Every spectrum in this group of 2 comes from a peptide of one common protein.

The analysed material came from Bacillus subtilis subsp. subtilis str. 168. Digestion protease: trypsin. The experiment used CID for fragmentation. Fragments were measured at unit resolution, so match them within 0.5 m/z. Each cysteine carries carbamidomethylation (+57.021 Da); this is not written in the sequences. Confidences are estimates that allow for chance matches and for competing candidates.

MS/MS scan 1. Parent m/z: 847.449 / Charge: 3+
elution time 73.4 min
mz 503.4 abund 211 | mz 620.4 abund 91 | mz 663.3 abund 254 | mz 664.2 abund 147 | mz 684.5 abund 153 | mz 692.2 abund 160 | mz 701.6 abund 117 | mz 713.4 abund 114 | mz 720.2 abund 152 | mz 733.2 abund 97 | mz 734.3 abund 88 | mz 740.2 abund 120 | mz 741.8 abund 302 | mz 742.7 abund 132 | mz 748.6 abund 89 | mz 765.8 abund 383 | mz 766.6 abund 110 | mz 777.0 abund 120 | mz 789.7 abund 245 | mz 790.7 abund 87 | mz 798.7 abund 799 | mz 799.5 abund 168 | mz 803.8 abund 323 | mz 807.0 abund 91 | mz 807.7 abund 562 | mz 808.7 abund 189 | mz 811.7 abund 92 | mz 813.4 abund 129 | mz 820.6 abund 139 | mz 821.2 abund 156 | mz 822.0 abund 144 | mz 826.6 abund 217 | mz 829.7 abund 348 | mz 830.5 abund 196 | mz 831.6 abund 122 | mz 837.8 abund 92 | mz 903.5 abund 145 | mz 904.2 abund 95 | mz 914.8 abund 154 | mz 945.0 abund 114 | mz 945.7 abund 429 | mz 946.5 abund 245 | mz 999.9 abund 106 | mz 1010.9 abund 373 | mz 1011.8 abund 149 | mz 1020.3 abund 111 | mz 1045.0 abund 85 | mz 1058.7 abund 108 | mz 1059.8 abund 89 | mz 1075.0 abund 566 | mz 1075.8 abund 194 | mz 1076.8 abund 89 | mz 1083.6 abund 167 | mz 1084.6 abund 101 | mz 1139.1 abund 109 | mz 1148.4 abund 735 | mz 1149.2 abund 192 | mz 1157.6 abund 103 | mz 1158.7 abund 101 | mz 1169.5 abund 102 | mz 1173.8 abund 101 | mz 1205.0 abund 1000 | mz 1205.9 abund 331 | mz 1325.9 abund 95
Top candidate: DDLQQIISAVRGADLPIDVQFIN, 99%
Peak assignments: y(5) 620.4; y(8) 945.7; y(9) 1058.7; y(10) 1173.8; y(17)^2+ 914.8; b(6) 713.4; b(7) 826.6; b(10) 1083.6; b(13)^2+ 684.5; b(14)^2+ 741.8; b(15)^2+ 798.7; b(19)^2+ 1010.9; b(20)^2+ 1075.0; b(21)^2+ 1148.4; b(22)^2+ 1205.0; y(4)-H2O 503.4; b(15)-H2O^2+ 789.7; y(8) isotope 946.5; y(9) isotope 1059.8; b(10) isotope 1084.6

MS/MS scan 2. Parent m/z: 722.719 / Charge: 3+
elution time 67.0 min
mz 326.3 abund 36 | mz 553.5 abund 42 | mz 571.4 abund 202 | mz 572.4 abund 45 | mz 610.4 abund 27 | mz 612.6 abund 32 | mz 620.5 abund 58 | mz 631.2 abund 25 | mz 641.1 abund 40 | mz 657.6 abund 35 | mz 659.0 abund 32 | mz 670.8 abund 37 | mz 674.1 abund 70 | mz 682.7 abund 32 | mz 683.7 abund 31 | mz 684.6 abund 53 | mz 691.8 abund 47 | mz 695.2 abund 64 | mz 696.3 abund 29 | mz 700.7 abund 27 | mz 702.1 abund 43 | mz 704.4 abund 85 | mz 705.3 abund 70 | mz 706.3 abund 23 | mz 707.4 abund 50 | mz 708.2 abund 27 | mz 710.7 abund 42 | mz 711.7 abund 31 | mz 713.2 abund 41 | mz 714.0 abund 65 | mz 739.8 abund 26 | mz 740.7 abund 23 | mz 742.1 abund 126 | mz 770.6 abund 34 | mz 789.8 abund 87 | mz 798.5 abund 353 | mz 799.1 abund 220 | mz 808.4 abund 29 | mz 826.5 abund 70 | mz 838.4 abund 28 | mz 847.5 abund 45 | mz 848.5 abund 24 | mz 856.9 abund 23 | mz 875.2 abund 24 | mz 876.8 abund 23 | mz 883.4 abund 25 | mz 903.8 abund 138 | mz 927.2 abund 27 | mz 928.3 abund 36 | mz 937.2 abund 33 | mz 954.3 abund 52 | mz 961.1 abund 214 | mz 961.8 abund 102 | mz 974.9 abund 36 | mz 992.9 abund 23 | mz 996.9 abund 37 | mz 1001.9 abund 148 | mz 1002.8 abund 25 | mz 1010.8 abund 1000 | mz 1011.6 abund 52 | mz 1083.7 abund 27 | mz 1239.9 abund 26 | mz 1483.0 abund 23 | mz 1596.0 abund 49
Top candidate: DDLQQIISAVRGADLPIDVQ, 99%
Peak assignments: y(5) 571.4; b(7) 826.5; b(11) 1239.9; b(11)^2+ 620.5; b(14) 1483.0; b(14)^2+ 742.1; b(15) 1596.0; b(15)^2+ 798.5; b(17)^2+ 903.8; b(18)^2+ 961.1; b(19)^2+ 1010.8; b(3)-H2O 326.3; b(7)-H2O 808.4; b(15)-H2O^2+ 789.8; b(19)-H2O^2+ 1001.9; y(5) isotope 572.4

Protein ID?
Nucleotide-binding protein BSU11020 (yitK, O06746).

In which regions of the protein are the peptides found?
DDLQQIISAVRGADLPIDVQ (139-158), DDLQQIISAVRGADLPIDVQFIN (139-161).

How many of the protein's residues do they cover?
14%, that is 23 of 163 residues.